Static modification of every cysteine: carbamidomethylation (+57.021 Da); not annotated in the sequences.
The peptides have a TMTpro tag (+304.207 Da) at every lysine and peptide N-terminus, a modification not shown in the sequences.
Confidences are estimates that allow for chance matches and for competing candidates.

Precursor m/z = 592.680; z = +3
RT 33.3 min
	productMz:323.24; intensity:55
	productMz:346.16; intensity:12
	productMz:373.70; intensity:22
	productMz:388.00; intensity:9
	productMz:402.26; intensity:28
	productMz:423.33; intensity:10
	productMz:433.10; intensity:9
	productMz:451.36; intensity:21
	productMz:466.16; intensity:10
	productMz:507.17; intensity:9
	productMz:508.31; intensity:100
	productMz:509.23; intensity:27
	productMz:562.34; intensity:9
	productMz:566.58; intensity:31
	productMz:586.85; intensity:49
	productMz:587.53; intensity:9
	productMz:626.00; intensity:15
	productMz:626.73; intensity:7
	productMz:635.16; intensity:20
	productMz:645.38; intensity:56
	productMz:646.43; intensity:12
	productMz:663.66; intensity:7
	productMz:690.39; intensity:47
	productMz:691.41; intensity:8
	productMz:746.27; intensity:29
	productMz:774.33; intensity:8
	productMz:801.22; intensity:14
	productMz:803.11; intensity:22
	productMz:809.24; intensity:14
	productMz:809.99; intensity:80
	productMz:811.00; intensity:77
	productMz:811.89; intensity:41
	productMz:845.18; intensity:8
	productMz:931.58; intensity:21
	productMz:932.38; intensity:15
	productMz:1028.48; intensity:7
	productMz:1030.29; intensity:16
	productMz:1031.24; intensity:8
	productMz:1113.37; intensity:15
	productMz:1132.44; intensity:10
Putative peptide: QEQIQVTHGK - 99%
Intensity explained: 57%; Source protein: Titin (TTN, Q8WZ42); Observed mass: 1775.018 Da
Fragment ions:
	productMz:323.24; intensity:55; annotation:y3 2+
	productMz:346.16; intensity:12; annotation:none
	productMz:373.70; intensity:22; annotation:y4 2+
	productMz:388.00; intensity:9; annotation:none
	productMz:402.26; intensity:28; annotation:none
	productMz:423.33; intensity:10; annotation:y5 2+
	productMz:433.10; intensity:9; annotation:b1
	productMz:451.36; intensity:21; annotation:y1
	productMz:466.16; intensity:10; annotation:b5 2+
	productMz:507.17; intensity:9; annotation:none
	productMz:508.31; intensity:100; annotation:y2
	productMz:509.23; intensity:27; annotation:y2 isotope
	productMz:562.34; intensity:9; annotation:b2
	productMz:566.58; intensity:31; annotation:b7 2+
	productMz:586.85; intensity:49; annotation:parent-H2O 3+
	productMz:587.53; intensity:9; annotation:none
	productMz:626.00; intensity:15; annotation:b8-H2O 2+
	productMz:626.73; intensity:7; annotation:none
	productMz:635.16; intensity:20; annotation:b8 2+
	productMz:645.38; intensity:56; annotation:y3
	productMz:646.43; intensity:12; annotation:y3 isotope
	productMz:663.66; intensity:7; annotation:none
	productMz:690.39; intensity:47; annotation:b3
	productMz:691.41; intensity:8; annotation:b3 isotope
	productMz:746.27; intensity:29; annotation:y4
	productMz:774.33; intensity:8; annotation:none
	productMz:801.22; intensity:14; annotation:none
	productMz:803.11; intensity:22; annotation:none
	productMz:809.24; intensity:14; annotation:none
	productMz:809.99; intensity:80; annotation:none
	productMz:811.00; intensity:77; annotation:none
	productMz:811.89; intensity:41; annotation:none
	productMz:845.18; intensity:8; annotation:none
	productMz:931.58; intensity:21; annotation:b5
	productMz:932.38; intensity:15; annotation:none
	productMz:1028.48; intensity:7; annotation:none
	productMz:1030.29; intensity:16; annotation:none
	productMz:1031.24; intensity:8; annotation:none
	productMz:1113.37; intensity:15; annotation:none
	productMz:1132.44; intensity:10; annotation:none

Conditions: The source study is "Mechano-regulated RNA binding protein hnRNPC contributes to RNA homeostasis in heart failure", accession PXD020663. The sample comes from Homo sapiens. Enzyme used for proteolysis: trypsin. Mass spectrometer: Orbitrap Fusion Lumos. Fragmentation method: CID. Fragment m/z values are accurate only to about 0.5.